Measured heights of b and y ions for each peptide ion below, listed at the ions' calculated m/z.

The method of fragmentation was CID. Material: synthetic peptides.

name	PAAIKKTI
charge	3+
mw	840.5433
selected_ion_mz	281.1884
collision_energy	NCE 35
Mass         Rel. Int. %  ion
======================================
132.102      7            y1
169.097      14           b2
233.150      5            y2
240.134      11           b3
241.160      5            b5 2+
245.173      5            y4 2+
301.715      5            y5 2+
305.208      34           b6 2+
337.234      27           y6 2+
353.218      11           b4
355.732      55           b7 2+
361.245      16           y3
372.753      100          y7 2+
489.340      2            y4

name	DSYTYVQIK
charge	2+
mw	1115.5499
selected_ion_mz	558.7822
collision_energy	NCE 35
Mass         Rel. Int. %  ion
======================================
203.066      8            b2
244.166      1            y4 2+
260.197      8            y2
366.130      9            b3
376.221      2            y6 2+
388.255      24           y3
457.753      46           y7 2+
467.177      35           b4
487.324      51           y4
501.269      6            y8 2+
630.241      13           b5
650.387      72           y5
729.309      15           b6
751.435      100          y6
857.368      8            b7
914.498      43           y7
970.452      18           b8

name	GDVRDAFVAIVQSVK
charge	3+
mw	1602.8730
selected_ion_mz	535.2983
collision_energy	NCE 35
Mass         Rel. Int. %  ion
======================================
246.181      3            y2
280.674      11           y5 2+
333.213      18           y3
337.216      17           y6 2+
372.734      29           y7 2+
381.182      9            b7 2+
422.269      26           y8 2+
428.225      3            b4
430.717      69           b8 2+
461.272      32           y4
466.235      100          b9 2+
495.803      6            y9 2+
522.777      51           b10 2+
543.252      5            b5
560.340      88           y5
572.311      28           b11 2+
614.289      5            b6
636.341      22           b12 2+
666.885      3            y12 2+
673.424      60           y6
679.857      12           b13 2+
716.420      3            y13 2+
729.391      22           b14 2+
744.461      57           y7
761.358      22           b7
773.933      5            y14 2+
843.530      5            y8
860.426      28           b8
931.463      26           b9
1044.547     5            b10

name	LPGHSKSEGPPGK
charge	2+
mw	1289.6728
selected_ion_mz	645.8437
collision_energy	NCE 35
Mass         Rel. Int. %  ion
======================================
204.134      1            y2
211.144      2            b2
292.656      5            y6 2+
301.187      12           y3
336.172      1            y7 2+
398.240      13           y4
405.224      9            b4
418.717      1            b8 2+
447.227      1            b9 2+
455.261      34           y5
492.257      3            b5
495.754      4            b10 2+
512.265      54           y10 2+
540.775      32           y11 2+
544.280      5            b11 2+
572.791      10           b12 2+
584.304      4            y6
589.302      100          y12 2+
620.352      10           b6
671.336      17           y7
799.431      19           y8
836.426      30           b8
886.463      34           y9
893.448      14           b9
990.500      6            b10
1023.522     11           y10
1080.543     21           y11
1144.575     2            b12
1177.596     1            y12

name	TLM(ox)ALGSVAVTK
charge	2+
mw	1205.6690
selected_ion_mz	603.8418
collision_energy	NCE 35
Mass         Rel. Int. %  ion
======================================
215.139      6            b2
248.160      12           y2
347.229      9            y3
362.174      6            b3
418.266      11           y4
433.212      12           b4
496.776      86           y10 2+
517.334      7            y5
546.296      42           b5
553.318      5            y11 2+
661.388      100          y7
690.349      3            b7
774.472      24           y8
789.417      3            b8
845.509      36           y9
860.455      6            b9
959.523      10           b10
992.544      36           y10
1060.571     4            b11

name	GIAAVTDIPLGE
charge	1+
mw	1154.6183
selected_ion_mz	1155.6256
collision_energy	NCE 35
Mass         Rel. Int. %  ion
======================================
412.255      4            b5
415.219      10           y4
513.303      6            b6
528.303      5            y5
628.330      18           b7
741.414      100          b8
744.377      4            y7
838.467      12           b9
843.446      3            y8
914.483      2            y9
951.551      12           b10
985.520      2            y10
1008.572     16           b11
1098.604     2            y11